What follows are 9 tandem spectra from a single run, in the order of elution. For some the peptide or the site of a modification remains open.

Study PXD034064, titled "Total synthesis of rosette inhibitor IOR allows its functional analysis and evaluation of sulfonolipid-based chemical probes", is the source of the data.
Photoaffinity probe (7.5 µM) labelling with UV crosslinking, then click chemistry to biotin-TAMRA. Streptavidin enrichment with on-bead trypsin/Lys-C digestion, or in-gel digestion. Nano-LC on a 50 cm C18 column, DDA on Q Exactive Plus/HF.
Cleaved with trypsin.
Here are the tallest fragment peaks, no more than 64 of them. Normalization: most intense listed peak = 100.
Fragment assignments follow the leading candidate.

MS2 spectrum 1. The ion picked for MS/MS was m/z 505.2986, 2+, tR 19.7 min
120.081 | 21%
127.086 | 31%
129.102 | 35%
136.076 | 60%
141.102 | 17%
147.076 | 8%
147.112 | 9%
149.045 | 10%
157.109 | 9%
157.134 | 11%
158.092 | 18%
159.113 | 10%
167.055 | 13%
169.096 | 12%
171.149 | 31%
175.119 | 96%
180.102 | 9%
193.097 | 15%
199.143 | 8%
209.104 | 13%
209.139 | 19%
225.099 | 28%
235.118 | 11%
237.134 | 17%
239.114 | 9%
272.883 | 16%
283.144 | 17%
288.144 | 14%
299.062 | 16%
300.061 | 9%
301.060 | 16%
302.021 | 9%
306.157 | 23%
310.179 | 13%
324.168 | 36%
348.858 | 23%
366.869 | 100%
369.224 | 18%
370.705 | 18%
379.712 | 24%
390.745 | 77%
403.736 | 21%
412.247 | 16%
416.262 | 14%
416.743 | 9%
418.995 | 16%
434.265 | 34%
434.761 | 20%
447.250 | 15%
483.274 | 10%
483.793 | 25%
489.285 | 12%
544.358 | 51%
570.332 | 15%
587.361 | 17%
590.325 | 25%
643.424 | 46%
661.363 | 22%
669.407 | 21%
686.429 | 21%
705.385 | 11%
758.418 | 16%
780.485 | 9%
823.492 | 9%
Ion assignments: 175.119 is y1; 324.168 is b3; 306.157 is b3-H2O; 403.736 is y6-NH3++; 686.429 is y5; 669.407 is y5-NH3; 158.092 is y1-NH3; 587.361 is y4; 412.247 is y6++; 570.332 is y4-NH3; 447.250 is y7-NH3++; 416.262 is y3; 169.096 is b2-H2O; 159.113 is a2; 157.109 is y1-H2O; 823.492 is y6
Ranked matches:
1. VSHVK(carb)QLR [probable]
Calculated mass: 1008.5829 Da
Precursor error: -0.2 ppm
Matched intensity: 25%

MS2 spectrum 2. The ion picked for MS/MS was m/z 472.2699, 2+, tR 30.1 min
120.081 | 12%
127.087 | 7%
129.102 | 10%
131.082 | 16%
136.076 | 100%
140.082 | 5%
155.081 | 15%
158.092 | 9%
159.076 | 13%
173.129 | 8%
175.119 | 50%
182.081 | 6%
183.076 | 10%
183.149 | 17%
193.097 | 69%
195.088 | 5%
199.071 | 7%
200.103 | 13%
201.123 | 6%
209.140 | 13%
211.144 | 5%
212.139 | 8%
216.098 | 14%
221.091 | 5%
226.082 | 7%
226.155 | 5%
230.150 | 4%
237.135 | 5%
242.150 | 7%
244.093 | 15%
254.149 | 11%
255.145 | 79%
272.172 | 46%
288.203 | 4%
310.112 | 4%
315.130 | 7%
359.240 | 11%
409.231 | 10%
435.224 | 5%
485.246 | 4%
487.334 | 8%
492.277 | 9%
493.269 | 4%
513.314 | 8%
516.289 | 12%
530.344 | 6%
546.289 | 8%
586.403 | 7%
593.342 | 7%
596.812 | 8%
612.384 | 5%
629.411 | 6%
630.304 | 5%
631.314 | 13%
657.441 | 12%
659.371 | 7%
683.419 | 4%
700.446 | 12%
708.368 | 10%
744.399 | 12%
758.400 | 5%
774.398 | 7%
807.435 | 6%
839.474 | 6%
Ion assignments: 175.119 is y1; 244.093 is b2; 216.098 is a2; 700.446 is y6; 359.240 is y3; 158.092 is y1-NH3; 513.314 is y4-NH3; 226.082 is b2-H2O; 315.130 is b3; 530.344 is y4; 629.411 is y5; 612.384 is y5-NH3; 683.419 is y6-NH3; 288.203 is y2
Ranked matches:
1. NEAVK(carb)ALR [probable]
Calculated mass: 942.5247 Da
Precursor error: +0.6 ppm
Matched intensity: 19%

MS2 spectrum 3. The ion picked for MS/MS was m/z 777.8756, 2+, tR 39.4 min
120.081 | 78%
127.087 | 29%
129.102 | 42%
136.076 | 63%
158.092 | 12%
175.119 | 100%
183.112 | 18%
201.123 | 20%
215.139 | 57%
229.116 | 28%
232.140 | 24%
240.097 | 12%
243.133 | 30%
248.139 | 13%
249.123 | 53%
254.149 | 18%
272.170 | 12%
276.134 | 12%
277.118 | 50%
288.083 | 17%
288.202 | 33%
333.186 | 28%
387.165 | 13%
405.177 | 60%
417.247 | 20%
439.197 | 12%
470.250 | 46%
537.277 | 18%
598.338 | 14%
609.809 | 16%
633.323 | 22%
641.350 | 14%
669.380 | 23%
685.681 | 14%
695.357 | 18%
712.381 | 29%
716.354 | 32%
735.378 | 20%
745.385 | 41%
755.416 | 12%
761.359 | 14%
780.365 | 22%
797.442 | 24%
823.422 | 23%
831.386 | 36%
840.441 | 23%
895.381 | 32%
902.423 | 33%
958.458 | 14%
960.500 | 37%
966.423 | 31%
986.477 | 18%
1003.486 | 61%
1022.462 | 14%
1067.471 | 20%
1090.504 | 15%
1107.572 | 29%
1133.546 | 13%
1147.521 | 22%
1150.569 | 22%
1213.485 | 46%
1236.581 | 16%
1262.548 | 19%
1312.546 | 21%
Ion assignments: 175.119 is y1; 120.081 is imm(F); 136.076 is imm(Y); 405.177 is b3; 249.123 is a2; 277.118 is b2; 470.250 is y4; 712.381 is y6; 333.186 is y3; 232.140 is y2; 823.422 is y7-NH3; 840.441 is y7; 1150.569 is y9; 986.477 is y8-NH3; 695.357 is y6-NH3; 641.350 is y5; 1133.546 is y9-NH3; 387.165 is b3-H2O; 439.197 is int. QFY; 158.092 is y1-NH3
Ranked matches:
1. FEQFYQAK(carb)HTGR [probable]
Calculated mass: 1553.7375 Da
Precursor error: -0.6 ppm
Matched intensity: 39%

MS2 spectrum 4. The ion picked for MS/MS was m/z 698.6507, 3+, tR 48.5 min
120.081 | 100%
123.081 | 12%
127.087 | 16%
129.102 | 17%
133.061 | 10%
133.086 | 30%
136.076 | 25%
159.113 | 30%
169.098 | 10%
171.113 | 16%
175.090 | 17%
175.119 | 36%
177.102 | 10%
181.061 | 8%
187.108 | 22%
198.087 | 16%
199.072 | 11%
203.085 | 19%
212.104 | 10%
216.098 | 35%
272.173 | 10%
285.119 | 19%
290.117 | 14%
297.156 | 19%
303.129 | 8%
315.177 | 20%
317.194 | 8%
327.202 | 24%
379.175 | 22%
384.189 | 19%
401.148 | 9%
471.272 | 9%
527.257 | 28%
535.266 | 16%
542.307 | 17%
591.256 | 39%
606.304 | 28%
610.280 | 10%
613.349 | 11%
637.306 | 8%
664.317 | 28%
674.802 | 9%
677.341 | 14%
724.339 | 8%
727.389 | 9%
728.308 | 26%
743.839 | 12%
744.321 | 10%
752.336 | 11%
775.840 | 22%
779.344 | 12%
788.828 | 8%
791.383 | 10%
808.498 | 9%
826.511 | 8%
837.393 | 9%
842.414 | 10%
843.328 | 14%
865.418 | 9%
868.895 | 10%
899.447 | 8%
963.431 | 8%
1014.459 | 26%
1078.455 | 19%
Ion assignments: nothing assigned
Ranked matches: no peptide assigned

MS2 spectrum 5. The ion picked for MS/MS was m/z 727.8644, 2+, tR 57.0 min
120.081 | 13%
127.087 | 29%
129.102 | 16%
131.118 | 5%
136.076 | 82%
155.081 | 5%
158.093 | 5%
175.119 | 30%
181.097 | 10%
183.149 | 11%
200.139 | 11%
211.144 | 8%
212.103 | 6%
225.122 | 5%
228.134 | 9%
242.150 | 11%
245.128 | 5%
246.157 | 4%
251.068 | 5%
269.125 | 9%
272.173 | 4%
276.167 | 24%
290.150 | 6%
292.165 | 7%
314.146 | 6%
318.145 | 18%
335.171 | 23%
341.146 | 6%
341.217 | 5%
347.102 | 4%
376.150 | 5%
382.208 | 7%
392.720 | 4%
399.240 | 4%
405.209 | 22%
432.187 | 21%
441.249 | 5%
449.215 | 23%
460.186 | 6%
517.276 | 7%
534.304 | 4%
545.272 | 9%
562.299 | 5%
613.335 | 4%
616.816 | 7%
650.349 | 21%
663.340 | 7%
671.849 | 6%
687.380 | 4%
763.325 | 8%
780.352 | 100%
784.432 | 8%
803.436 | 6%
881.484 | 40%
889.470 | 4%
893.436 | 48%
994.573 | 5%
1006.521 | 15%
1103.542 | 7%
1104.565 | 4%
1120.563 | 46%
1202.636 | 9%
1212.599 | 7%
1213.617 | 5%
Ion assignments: 780.352 is y6; 136.076 is imm(Y); 893.436 is y7; 1120.563 is y9; 175.119 is y1; 276.167 is y2; 449.215 is b3; 335.171 is b2; 405.209 is y3; 432.187 is b3-NH3; 318.145 is b2-NH3; 1006.521 is y8; 200.139 is int. NI-CO; 183.149 is int. LP-CO; 545.272 is b4-NH3; 228.134 is int. NI; 763.325 is y6-NH3; 211.144 is int. LP; 1103.542 is y9-NH3; 376.150 is int. PYD; 341.217 is int. NIL; 158.093 is y1-NH3; 562.299 is b4; 534.304 is a4
Ranked matches:
1. YK(carb)NILPYDETR [probable]
Calculated mass: 1453.7201 Da
Precursor error: -4.1 ppm
Matched intensity: 62%

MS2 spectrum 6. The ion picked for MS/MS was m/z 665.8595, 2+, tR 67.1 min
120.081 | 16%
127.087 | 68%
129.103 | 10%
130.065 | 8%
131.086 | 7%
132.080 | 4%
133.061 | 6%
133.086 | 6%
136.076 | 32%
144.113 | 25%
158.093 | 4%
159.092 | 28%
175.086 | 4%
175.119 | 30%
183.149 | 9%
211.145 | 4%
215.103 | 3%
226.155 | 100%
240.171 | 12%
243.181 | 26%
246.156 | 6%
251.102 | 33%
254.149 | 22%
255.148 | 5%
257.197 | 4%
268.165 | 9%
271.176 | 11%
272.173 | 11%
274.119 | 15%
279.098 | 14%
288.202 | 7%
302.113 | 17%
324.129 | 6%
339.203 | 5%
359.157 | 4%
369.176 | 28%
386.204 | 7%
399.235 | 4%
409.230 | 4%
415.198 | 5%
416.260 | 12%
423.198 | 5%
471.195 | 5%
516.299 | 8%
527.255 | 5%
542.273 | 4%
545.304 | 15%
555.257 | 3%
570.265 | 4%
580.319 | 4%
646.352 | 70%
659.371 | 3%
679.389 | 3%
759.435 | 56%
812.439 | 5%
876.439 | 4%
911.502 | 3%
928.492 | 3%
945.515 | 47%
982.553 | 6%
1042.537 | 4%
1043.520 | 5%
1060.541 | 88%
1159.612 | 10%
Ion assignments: 1060.541 is y8; 646.352 is y5; 759.435 is y6; 945.515 is y7; 175.119 is y1; 159.092 is imm(W); 369.176 is b3-NH3; 243.181 is a2; 144.113 is a1; 254.149 is b2-NH3; 302.113 is int. DW; 274.119 is int. DW-CO; 545.304 is y4; 416.260 is y3; 271.176 is b2; 1159.612 is y9; 288.202 is y2; 386.204 is b3; 1043.520 is b8; 415.198 is int. DWL; 1042.537 is y8-H2O; 399.235 is y3-NH3; 158.093 is y1-NH3; 359.157 is int. TEQ; 928.492 is y7-NH3; 215.103 is int. VD; 555.257 is b4-NH3
Ranked matches:
1. K(carb)VDWLTEQLR [likely]
2. (carb)-KVDWLTEQLR [unlikely]
The doubt is over which residue is modified.

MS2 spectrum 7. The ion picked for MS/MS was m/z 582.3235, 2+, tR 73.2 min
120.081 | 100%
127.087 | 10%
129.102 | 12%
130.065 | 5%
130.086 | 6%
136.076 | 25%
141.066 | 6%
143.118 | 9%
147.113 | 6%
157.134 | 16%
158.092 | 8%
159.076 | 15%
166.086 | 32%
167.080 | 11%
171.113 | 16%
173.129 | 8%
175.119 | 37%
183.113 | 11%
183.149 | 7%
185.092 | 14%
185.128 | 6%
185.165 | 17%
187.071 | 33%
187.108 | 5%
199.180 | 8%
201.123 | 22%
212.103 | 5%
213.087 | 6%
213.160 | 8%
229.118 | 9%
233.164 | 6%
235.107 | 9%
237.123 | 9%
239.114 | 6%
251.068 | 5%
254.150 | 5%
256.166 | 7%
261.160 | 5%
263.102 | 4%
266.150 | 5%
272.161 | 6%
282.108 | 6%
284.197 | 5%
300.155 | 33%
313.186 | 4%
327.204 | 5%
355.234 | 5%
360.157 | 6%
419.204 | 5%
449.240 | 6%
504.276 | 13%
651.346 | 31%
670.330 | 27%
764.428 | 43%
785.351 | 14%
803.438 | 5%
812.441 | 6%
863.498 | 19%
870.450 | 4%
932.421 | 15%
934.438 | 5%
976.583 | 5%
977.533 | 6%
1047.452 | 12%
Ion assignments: 120.081 is imm(F); 764.428 is y6; 175.119 is y1; 187.071 is b2; 300.155 is b3; 651.346 is y5; 201.123 is int. SI; 863.498 is y7; 185.165 is int. LV-CO; 159.076 is a2; 504.276 is y4; 183.113 is int. SI-H2O; 235.107 is int. FS; 213.160 is int. LV; 158.092 is y1-NH3; 173.129 is int. SI-CO; 233.164 is int. LF-CO; 272.161 is a3; 261.160 is int. LF; 976.583 is y8
Ranked matches:
1. GELVLFSIER with an M+1 precursor [probable]
Calculated mass: 1161.6394 Da
Matched intensity: 52%

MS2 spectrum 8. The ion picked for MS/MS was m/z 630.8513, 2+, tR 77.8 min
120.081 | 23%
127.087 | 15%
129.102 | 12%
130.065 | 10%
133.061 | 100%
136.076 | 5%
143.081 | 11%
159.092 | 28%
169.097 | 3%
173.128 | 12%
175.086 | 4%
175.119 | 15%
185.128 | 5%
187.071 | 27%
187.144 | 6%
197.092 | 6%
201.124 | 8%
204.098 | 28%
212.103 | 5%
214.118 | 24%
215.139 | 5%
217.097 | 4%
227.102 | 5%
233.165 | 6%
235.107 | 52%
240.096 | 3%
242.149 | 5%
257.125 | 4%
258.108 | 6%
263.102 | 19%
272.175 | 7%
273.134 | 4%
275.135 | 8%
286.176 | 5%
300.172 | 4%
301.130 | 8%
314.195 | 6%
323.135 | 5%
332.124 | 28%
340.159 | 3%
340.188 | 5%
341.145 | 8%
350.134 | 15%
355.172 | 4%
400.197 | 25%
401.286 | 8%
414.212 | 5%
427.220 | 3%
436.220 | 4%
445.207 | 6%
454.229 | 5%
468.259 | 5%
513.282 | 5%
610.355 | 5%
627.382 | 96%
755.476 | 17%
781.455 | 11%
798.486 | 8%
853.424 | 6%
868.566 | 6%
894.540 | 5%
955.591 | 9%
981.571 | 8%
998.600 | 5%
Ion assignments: 627.382 is y5; 235.107 is a2; 332.124 is b3-H2O; 120.081 is imm(F); 263.102 is b2; 350.134 is b3; 175.119 is y1; 781.455 is y6-NH3; 981.571 is y8-NH3; 401.286 is y3; 798.486 is y6; 314.195 is y5++; 445.207 is b4-H2O; 610.355 is y5-NH3; 998.600 is y8; 894.540 is y7-NH3; 340.188 is int. PEL
Ranked matches:
1. DFSLK(carb)PELLR [probable]
Calculated mass: 1259.6874 Da
Precursor error: +0.5 ppm
Matched intensity: 39%

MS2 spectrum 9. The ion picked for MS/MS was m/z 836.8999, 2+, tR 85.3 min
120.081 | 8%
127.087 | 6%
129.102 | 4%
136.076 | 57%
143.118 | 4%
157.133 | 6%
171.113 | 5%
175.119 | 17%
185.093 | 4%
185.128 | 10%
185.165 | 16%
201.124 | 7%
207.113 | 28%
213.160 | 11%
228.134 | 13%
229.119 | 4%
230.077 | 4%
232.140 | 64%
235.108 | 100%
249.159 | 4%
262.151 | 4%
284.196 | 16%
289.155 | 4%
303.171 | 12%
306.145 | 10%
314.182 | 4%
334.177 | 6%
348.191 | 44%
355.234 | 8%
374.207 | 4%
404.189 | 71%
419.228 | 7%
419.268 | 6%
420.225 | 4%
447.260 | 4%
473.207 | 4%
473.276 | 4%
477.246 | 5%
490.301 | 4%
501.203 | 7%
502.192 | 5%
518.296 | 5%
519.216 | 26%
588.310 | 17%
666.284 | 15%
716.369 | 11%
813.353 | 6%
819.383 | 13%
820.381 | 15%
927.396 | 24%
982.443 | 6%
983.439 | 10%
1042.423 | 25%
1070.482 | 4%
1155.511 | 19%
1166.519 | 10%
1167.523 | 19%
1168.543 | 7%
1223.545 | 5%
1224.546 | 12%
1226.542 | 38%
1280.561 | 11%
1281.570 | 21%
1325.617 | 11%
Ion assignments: 235.108 is b2; 404.189 is y4; 232.140 is y2; 136.076 is imm(Y); 348.191 is b3; 1226.542 is y11; 207.113 is a2; 519.216 is y5; 1042.423 is y9; 927.396 is y8; 1155.511 is y10; 175.119 is y1; 185.165 is int. LV-CO; 284.196 is int. ALV; 666.284 is y6; 1325.617 is y12; 213.160 is int. LV; 185.128 is int. AL; 120.081 is imm(F); 355.234 is int. ALVA; 501.203 is y5-H2O; 201.124 is int. ID-CO; 419.268 is a4; 157.133 is int. AL-CO; 813.353 is y7; 518.296 is b5; 502.192 is y5-NH3; 171.113 is int. VA; 447.260 is b4; 143.118 is int. VA-CO; 230.077 is int. DN; 229.119 is int. ID; 490.301 is a5
Ranked matches:
1. YALVAIDNFFN(deam)GDGR [confident]
Calculated mass: 1671.7893 Da
Precursor error: -2.4 ppm
Matched intensity: 72%